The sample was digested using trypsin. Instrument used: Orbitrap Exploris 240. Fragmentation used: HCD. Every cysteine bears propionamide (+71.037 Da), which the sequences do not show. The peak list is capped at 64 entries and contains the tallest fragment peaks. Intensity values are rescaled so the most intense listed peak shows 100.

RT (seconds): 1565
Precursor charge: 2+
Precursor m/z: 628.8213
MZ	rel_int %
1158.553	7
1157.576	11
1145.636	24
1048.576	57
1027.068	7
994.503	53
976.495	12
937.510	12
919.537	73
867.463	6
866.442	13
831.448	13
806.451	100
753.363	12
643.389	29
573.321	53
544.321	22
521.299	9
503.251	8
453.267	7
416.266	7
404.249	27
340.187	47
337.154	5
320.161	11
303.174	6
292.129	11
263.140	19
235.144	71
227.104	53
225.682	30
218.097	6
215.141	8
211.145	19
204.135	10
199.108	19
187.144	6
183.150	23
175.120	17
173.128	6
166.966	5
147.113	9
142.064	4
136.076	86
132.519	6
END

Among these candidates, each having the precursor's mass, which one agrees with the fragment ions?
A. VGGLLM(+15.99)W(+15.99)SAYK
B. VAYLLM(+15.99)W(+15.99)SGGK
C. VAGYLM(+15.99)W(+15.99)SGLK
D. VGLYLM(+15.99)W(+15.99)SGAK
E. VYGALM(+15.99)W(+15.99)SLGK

E = VYGALM(+15.99)W(+15.99)SLGK.

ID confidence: highly likely, 90%
Peak annotations:
immonium Y: 136.076
y1: 147.113
y2: 204.135
a2: 235.144
b2: 263.140
internal YGA: 292.129
b3: 320.161
y4: 404.249
y6: 753.363
y7: 866.442
y9-H2O: 976.495
y9: 994.503
y10: 1157.576